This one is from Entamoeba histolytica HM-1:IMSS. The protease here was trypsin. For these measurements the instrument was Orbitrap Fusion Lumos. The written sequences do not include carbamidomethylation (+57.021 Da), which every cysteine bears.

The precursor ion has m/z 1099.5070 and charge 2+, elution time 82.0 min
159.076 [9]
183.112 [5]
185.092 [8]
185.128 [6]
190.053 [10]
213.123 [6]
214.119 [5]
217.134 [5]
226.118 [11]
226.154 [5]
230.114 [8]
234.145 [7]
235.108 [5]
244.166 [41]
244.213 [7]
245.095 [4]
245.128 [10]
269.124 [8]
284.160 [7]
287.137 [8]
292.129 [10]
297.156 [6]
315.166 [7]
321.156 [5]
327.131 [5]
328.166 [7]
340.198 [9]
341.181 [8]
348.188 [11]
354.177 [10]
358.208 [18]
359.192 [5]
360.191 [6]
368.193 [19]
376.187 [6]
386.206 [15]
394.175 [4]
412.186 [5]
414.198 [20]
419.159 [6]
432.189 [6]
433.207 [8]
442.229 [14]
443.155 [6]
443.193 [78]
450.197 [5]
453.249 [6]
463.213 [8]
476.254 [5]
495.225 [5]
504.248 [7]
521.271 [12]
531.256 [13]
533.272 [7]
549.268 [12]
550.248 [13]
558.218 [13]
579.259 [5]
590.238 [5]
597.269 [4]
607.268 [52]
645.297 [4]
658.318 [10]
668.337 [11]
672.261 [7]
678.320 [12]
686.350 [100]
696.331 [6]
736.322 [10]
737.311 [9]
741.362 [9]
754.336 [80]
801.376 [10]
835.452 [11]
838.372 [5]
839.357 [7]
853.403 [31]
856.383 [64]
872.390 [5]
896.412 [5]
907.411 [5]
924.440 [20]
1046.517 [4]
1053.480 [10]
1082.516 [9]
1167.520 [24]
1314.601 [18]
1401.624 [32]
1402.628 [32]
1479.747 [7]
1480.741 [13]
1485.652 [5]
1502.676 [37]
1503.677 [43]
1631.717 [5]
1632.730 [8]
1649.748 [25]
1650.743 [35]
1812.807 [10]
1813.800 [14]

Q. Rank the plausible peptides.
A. TGVGAYFTSFNEAVFGSDNSK
Confidence: 0.99

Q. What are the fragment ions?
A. 159.08 [b2]; 214.12 [internal-GVG]; 234.15 [y2]; 292.13 [internal-GAY]; 297.16 [b4-H2O]; 315.17 [b4]; 348.19 [y3]; 358.21 [a5]; 368.19 [b5-H2O]; 386.21 [b5]; 394.18 [internal-YFT-H2O]; 412.19 [internal-YFT]; 414.20 [internal-NEAV]; 450.20 [internal-TSFN]; 463.21 [y4]; 521.27 [a6]; 531.26 [b6-H2O]; 549.27 [b6]; 550.25 [y5]; 590.24 [y6-NH3]; 607.27 [y6]; 668.34 [a7]; 678.32 [b7-H2O]; 696.33 [b7]; 736.32 [y7-H2O]; 737.31 [y7-NH3]; 754.34 [y7]; 853.40 [y8]; 907.41 [y9-NH3]; 924.44 [y9]; 1053.48 [y10]; 1167.52 [y11]; 1314.60 [y12]; 1401.62 [y13]; 1402.63 [y13 13C]; 1485.65 [y14-NH3]; 1502.68 [y14]; 1503.68 [y14 13C]; 1631.72 [b16-NH3]; 1632.73 [y15-NH3]; 1649.75 [y15]; 1650.74 [y15 13C]; 1812.81 [y16]; 1813.80 [y16 13C]

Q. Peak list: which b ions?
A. b2, b4, b5, b6 and b7.

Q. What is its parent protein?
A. Flavodoxin-like domain-containing protein (EHI_198580, C4LWQ4), residues 45 to 65.